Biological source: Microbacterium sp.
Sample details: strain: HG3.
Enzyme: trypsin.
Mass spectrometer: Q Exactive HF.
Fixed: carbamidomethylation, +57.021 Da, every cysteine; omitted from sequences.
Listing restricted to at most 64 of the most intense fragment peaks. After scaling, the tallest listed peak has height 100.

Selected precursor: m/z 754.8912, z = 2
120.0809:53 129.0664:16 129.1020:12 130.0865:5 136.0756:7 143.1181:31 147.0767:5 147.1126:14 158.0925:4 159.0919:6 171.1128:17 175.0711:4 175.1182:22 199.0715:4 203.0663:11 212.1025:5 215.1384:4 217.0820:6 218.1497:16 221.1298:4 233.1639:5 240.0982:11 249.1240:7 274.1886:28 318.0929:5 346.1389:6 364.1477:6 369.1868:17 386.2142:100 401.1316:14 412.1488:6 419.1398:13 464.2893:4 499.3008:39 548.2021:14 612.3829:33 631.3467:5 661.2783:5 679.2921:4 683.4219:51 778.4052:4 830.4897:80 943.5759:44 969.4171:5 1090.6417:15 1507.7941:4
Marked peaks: 175.1182 is y1 +R; 386.2142 is y4 +PGG; 499.3008 is y5 +I; 612.3829 is y6 +L; 683.4219 is y7 +A; 830.4897 is y8 +F; 943.5759 is y9 +L; 1090.6417 is y10 +F; 203.0663 is b2 +SD; 318.0929 is b3 +D; 419.1398 is b4 +T; 679.2921 is b6 +FL; 158.0925 is y1-17; 369.1868 is y4-17; 401.1316 is b4-18; 548.2021 is b5-18; 661.2783 is b6-18; 175.0711 is a2; 199.0715 is internal DT-18; 212.1025 is internal PGG; 217.0820 is internal DT; 221.1298 is internal TF-28; 249.1240 is internal TF; 346.1389 is internal DTF-18; 364.1477 is internal DTF; 120.0809 is immonium F
Leading candidate: SDDTFLFALIPGGR (99%)
Mods: none | Share of listed intensity explained: 73% | Backbone bonds with an ion: 10 of 13 | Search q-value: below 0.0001 | Measured neutral mass: 1507.768 Da